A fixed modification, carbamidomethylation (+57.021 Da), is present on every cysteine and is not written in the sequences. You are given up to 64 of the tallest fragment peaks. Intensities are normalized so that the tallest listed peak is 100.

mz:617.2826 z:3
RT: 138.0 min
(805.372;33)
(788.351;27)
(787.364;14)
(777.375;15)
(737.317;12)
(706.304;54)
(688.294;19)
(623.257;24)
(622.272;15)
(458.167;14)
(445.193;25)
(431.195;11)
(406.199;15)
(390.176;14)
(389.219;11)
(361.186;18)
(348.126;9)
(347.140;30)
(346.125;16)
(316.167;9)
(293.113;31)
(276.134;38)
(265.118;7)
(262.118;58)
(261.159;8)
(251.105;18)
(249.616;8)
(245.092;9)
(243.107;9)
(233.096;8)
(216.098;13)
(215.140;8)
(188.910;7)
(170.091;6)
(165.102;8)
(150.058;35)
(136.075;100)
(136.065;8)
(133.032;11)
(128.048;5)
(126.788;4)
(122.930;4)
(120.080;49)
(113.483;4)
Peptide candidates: {"FNVSEEVYEIFQNTM": "90%"}
Chemical formula: C83H120N18O28S; Share of listed intensity explained: 81%; Bond coverage: 6 of 14; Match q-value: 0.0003; Residues whose order the peaks leave open: F1-N2, S4-E6, Y8-N13
Peak identities: 136.075: imm Y | 262.118: b2 | 706.304: b6 | 120.080: imm F | 276.134: FQ internal | 150.058: y1 | 805.372: b7 | 293.113: YE internal | 347.140: y3-H2O | 788.351: b7-NH3 | 445.193: VSEE internal | 688.294: b6-H2O | 361.186: b3 | 251.105: y2 | 346.125: SEE internal | 406.199: YEI internal | 777.375: a7 | 390.176: FQN internal | 787.364: b7-H2O | 216.098: NT internal | 389.219: IFQ internal | 431.195: b4-NH3 | 245.092: b2-NH3 | 243.107: QN internal | 233.096: y2-H2O | 261.159: IF internal | 265.118: YE-CO internal

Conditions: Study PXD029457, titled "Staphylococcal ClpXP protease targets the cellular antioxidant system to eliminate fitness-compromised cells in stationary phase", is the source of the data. The sample is from Staphylococcus aureus. Protein digestion was performed with trypsin. Mass spectrometer used: Orbitrap Fusion Lumos.